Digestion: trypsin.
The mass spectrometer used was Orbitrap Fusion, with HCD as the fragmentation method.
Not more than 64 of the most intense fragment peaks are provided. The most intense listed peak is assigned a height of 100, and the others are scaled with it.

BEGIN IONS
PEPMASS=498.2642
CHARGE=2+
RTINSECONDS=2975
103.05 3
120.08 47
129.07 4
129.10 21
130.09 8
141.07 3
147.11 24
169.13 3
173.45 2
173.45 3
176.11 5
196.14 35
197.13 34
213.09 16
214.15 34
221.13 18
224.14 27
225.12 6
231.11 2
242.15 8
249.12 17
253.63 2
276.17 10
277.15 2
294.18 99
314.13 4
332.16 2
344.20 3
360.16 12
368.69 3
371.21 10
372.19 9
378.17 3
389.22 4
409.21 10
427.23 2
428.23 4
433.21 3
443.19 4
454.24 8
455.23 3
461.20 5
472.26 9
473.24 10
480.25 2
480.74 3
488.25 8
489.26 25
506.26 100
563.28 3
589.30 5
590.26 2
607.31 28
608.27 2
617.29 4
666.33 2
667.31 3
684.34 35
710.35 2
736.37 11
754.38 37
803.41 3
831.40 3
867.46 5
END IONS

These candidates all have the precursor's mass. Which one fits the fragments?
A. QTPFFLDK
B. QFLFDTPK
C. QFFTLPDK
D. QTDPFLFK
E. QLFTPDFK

Candidate E. Matches (b and y ions) = 2 for A, 4 for B, 2 for C, 3 for D and 10 for E.

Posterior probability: 0.99
Fragment annotation: {"506.26": "y4", "294.18": "y2", "120.08": "immonium F", "754.38": "y6", "684.34": "b6-H2O", "214.15": "a2", "607.31": "y5", "224.14": "b2-H2O", "489.26": "prec-H2O++", "147.11": "y1", "129.10": "y1-H2O", "221.13": "internal FT-CO", "249.12": "internal FT", "213.09": "internal PD", "360.16": "internal PDF", "736.37": "y6-H2O", "371.21": "b3-H2O", "473.24": "b4-NH3", "409.21": "y3", "276.17": "y2-H2O", "472.26": "b4-H2O", "372.19": "b3-NH3", "242.15": "b2", "130.09": "y1-NH3", "488.25": "y4-H2O", "225.12": "b2-NH3", "867.46": "y7", "461.20": "internal FTPD", "589.30": "y5-H2O", "314.13": "internal TPD", "389.22": "b3", "831.40": "b7-H2O", "368.69": "y6-H2O++", "231.11": "internal FT-H2O", "277.15": "y2-NH3", "253.63": "y4++"}